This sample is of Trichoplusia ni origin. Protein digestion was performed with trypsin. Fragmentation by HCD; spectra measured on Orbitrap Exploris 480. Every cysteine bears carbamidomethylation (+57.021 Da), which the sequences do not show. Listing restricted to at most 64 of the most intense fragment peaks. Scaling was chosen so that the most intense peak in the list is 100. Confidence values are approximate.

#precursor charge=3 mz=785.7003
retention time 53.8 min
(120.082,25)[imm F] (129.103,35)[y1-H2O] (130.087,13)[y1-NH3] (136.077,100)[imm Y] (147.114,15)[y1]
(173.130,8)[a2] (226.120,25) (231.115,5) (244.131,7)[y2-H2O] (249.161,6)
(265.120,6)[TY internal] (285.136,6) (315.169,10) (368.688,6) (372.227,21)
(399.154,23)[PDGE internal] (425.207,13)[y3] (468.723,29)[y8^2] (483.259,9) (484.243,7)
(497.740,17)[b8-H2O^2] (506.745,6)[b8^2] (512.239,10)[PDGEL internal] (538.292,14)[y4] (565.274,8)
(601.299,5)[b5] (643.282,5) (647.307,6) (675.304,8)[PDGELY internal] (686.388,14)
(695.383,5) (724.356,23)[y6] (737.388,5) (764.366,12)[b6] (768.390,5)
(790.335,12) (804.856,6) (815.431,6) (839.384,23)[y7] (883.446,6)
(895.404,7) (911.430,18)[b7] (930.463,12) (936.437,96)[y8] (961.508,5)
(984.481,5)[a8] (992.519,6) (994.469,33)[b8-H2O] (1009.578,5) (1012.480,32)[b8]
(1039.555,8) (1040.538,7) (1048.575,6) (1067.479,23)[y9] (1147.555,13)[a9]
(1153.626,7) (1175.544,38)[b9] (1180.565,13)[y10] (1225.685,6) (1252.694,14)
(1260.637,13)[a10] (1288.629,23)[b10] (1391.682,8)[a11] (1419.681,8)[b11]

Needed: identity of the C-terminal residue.
Lysine, i.e. K.

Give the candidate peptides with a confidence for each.
VTRDEYFTYLMPDGELYDK
Match confidence: almost certain

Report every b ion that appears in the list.
b5, b6, b7, b8, b9, b10 and b11.

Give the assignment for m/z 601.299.
The ion b5 accounts for m/z 601.299: the first 5 residues (VTRDE), charge 1+.

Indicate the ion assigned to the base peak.
m/z 136.077 is identified as imm Y, representing the immonium ion of tyrosine.